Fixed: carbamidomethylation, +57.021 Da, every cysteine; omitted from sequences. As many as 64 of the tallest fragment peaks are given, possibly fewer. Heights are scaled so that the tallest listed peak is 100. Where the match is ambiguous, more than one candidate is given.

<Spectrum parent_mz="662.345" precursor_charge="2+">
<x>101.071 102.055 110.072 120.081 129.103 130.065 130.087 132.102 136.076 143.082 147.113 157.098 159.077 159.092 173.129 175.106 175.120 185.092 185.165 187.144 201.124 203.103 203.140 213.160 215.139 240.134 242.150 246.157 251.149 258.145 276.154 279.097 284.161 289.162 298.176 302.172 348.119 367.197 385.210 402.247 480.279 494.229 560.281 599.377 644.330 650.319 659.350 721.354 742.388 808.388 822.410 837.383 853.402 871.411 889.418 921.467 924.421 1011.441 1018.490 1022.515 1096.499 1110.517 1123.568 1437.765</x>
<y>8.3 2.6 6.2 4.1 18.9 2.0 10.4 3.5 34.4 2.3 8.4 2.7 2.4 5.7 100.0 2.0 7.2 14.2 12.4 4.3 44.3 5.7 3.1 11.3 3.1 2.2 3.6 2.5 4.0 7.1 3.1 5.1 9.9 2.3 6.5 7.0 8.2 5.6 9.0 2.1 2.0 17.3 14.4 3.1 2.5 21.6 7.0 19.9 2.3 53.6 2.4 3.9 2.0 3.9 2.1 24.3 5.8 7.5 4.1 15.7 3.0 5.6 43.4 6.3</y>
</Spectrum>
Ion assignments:
* 102.055 = imm E
* 129.103 = y1-H2O
* 130.087 = y1-NH3
* 147.113 = y1
* 157.098 = int. GV
* 159.077 = int. SA
* 173.129 = a2
* 175.106 = int. TT-CO
* 185.092 = int. TT-H2O
* 187.144 = int. TL-CO
* 201.124 = b2
* 203.103 = int. TT
* 215.139 = int. TL
* 258.145 = y2-H2O
* 276.154 = y2
* 284.161 = b3-H2O
* 302.172 = b3
* 385.210 = b4-H2O
* 494.229 = y4
* 650.319 = y6
* 721.354 = y7
* 808.388 = y8
* 921.467 = y9
* 1022.515 = y10
* 1123.568 = y11
Candidate: TVTTLSAGVSMEK
ID confidence: near certain
Bond coverage: 9 of 12
Source protein: Ubiquitin-like 1-activating enzyme E1A (Tb09.211.3610, Q38DE8)
Protein positions: 785-797
Species: Trypanosoma brucei
Precursor neutral mass: 1322.675 Da
Residues the ladder does not order: T1-V2, G8-V9, S10-M11

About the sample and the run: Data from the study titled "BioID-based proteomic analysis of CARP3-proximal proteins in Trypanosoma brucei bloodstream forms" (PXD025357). Organism(s): Trypanosoma brucei. Experimental condition: material: cells; time: bloodstream form. The peptides result from digestion with trypsin. Spectrometer: Q Exactive. Where isotope peaks gave a fragment's charge, it was converted to its singly charged m/z.